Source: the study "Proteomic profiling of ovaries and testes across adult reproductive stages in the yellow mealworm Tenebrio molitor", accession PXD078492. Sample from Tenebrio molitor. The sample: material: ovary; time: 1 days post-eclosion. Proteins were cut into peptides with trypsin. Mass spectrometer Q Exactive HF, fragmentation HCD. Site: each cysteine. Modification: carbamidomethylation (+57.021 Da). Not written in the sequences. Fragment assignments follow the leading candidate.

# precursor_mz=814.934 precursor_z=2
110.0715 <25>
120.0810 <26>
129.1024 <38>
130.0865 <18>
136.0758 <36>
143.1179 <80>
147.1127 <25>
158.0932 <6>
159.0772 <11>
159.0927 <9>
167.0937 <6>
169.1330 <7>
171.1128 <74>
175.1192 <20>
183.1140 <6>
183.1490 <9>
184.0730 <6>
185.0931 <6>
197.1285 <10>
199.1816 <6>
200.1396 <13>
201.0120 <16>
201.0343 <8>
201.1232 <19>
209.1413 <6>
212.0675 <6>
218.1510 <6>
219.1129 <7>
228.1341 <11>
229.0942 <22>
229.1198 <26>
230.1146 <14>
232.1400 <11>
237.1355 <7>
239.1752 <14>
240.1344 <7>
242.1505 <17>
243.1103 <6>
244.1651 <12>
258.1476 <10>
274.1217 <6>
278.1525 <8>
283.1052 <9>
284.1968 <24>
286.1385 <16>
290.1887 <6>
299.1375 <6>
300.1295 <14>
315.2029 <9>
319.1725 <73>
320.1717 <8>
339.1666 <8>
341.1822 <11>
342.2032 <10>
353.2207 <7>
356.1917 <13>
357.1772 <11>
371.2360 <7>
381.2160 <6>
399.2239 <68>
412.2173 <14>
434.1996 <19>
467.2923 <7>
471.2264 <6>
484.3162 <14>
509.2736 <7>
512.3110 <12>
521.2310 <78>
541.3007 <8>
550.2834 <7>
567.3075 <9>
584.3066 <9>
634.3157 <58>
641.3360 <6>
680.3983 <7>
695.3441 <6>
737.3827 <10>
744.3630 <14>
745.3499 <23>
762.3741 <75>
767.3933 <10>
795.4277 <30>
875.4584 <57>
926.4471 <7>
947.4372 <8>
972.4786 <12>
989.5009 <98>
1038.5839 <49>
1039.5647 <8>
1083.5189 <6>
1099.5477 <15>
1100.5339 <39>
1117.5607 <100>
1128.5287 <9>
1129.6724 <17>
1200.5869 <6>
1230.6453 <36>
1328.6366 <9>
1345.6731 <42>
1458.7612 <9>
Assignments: 175.1192 y1+, 232.1400 y2+, 319.1725 y3+, 434.1996 y4+, 521.2310 y5+, 634.3157 y6+, 762.3741 y7+, 875.4584 y8+, 989.5009 y9+, 1117.5607 y10+, 1230.6453 y11+, 1345.6731 y12+, 1458.7612 y13+, 171.1128 b2+, 284.1968 b3+, 399.2239 b4+, 512.3110 b5+, 158.0932 y1-NH3+, 744.3630 y7-H2O+, 745.3499 y7-NH3+, 972.4786 y9-NH3+, 1099.5477 y10-H2O+, 1100.5339 y10-NH3+, 550.2834 y10-H2O++, 1328.6366 y12-NH3+, 381.2160 b4-H2O+, 737.3827 b7-NH3+, 143.1179 a2+, 484.3162 a5+, 183.1140 internal IS-H2O, 200.1396 internal NL-CO, 201.1232 internal IS, 228.1341 internal NL, 229.1198 internal LD, 242.1505 internal IQ, 243.1103 internal QN, 342.2032 internal ILD, 356.1917 internal IQN, 357.1772 internal DIQ
Peptide: GILDIQNLQISDSGR, probability 0.99
From protein: Basement membrane-specific heparan sulfate proteoglycan core protein (GEV33_012193, A0A8J6HA11)
Position in protein: 2022-2036
Taxon: Tenebrio molitor
Neutral mass: 1627.853 Da
Residues whose order the peaks leave open: G1-I2